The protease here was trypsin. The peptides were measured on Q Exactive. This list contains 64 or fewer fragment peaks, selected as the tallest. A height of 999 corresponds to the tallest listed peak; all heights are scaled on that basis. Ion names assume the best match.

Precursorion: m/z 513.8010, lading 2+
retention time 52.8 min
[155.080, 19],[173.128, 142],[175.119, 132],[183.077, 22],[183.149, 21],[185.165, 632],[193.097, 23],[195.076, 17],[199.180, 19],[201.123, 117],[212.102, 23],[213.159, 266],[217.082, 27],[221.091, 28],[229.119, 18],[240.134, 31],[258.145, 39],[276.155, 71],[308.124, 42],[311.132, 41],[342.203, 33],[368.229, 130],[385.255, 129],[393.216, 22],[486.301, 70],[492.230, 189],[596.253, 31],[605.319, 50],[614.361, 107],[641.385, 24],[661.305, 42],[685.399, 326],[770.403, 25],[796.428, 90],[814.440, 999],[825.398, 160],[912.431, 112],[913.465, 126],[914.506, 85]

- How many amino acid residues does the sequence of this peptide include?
  Length: 9 residues.

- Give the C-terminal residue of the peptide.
  It is arginine (R).

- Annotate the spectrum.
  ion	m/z
y1	175.119
y3	385.255
y4	486.301
y5	614.361
y6	685.399
y7	814.440
b2	213.159
b3	342.203
y3-NH3	368.229
y7-H2O	796.428
a2	185.165
internal VE	229.119

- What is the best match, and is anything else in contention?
  IVEAQTPIR - firm, 99%
Likely also present: LSGYISEEK/2 at m/z 513.26, with b2 201.123, b3 258.145, y2 276.155, y4 492.230, y7 825.398, y8 912.431